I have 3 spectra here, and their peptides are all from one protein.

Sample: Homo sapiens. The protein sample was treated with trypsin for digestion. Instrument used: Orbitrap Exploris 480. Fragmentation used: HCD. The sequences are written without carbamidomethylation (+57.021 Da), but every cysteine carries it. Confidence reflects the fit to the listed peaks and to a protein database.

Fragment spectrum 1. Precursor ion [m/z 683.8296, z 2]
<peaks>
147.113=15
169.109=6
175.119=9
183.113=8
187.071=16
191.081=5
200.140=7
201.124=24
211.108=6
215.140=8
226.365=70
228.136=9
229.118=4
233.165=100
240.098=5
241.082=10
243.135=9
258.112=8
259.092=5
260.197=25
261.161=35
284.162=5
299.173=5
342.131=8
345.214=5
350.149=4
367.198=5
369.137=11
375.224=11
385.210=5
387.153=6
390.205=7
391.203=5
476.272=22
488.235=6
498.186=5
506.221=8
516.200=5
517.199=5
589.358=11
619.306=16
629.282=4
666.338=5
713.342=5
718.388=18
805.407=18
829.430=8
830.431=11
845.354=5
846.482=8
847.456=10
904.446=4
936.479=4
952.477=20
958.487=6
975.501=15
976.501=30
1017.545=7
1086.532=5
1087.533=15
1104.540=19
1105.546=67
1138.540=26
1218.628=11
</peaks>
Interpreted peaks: 175.12 (y1); 506.22 (y4); 619.31 (y5); 805.41 (y7); 952.48 (y8); 1138.54 (y10); 229.12 (b2); 211.11 (b2-H2O); 201.12 (a2)
Call: EVGEFSVLESDR
Assignment confidence: very high, 99%
Could also be: none in contention

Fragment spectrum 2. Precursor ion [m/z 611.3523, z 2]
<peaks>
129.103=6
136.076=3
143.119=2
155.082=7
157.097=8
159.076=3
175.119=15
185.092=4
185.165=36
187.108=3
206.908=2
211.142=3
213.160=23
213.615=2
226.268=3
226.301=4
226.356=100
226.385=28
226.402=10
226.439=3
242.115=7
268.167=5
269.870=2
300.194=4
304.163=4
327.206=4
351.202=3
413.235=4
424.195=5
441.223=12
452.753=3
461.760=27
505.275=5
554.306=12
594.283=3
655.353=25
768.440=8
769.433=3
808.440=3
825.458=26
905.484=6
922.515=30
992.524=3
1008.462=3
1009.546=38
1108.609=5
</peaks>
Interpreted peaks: 175.12 (y1); 304.16 (y2); 441.22 (y3); 554.31 (y4); 655.35 (y5); 768.44 (y6); 825.46 (y7); 413.24 (y7++); 922.52 (y8); 461.76 (y8++); 1009.55 (y9); 505.28 (y9++); 1108.61 (y10); 213.16 (b2); 300.19 (b3); 424.20 (y3-NH3); 808.44 (y7-NH3); 905.48 (y8-NH3); 452.75 (y8-H2O++); 992.52 (y9-NH3); 185.17 (a2); 155.08 (int PG); 157.10 (int SP-CO); 185.09 (int SP); 187.11 (int VS); 242.12 (int SPG); 268.17 (int PGL)
Call: IVSPGLTIHER
Assignment confidence: very high, 99%
Could also be: none in contention

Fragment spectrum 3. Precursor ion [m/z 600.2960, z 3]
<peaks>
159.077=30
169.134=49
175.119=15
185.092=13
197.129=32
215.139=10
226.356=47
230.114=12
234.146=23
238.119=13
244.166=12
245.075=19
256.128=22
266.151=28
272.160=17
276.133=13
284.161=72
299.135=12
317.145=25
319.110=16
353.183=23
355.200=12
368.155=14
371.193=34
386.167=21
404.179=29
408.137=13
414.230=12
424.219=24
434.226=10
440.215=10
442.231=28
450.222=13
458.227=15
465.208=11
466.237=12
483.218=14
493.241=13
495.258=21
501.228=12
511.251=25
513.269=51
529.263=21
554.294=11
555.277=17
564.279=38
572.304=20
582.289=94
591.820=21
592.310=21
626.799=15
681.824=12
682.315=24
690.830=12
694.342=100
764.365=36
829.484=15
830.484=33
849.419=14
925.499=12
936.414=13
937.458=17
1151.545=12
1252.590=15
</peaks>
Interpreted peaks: 234.15 (y2); 450.22 (y4); 936.41 (y8); 1151.55 (y10); 1252.59 (y11); 626.80 (y11++); 690.83 (y12++); 764.37 (y13++); 849.42 (y15++); 159.08 (b2); 272.16 (b3); 681.82 (y12-H2O++); 682.32 (y12-NH3++); 244.17 (a3)
Call: TGLFQTSKEDELSESK
Assignment confidence: very high, 99%
Could also be: none in contention

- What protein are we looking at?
  Synaptotagmin-like protein 2 (SYTL2, Q9HCH5).

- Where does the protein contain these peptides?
  TGLFQTSKEDELSESK (186-201), IVSPGLTIHER (299-309), EVGEFSVLESDR (352-363).

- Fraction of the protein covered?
  That is 39 of 934 residues, so 4%.